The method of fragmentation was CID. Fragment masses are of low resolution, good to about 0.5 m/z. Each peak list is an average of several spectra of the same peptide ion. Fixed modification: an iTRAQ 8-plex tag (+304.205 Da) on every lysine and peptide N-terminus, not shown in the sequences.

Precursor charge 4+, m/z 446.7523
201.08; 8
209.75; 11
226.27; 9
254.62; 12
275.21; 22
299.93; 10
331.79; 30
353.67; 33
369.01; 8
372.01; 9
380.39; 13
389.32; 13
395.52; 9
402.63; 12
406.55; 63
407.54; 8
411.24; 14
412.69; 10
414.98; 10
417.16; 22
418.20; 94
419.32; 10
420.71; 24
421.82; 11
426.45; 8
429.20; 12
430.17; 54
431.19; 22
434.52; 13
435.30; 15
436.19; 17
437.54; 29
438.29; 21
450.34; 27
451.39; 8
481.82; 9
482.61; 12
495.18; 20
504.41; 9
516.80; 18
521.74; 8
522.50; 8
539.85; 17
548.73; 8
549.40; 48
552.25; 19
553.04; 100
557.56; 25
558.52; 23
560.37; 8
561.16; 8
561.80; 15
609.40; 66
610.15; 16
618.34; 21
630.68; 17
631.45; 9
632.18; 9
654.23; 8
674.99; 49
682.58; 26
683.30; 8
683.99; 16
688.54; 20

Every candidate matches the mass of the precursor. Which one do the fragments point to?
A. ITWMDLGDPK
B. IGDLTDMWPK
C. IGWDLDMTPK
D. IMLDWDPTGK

IMLDWDPTGK, labeled D. Matched b and y ions: 8 for A, 5 for B, 6 for C and 12 for D.

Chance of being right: 0.99
Fragment ions: 353.67 -> y4^2, 411.24 -> y5^2, 418.20 -> b1, 419.32 -> b1 isotope, 504.41 -> y6^2, 539.85 -> b6^2, 549.40 -> b2, 561.80 -> y7^2, 609.40 -> y3, 618.34 -> y8^2, 683.99 -> y9^2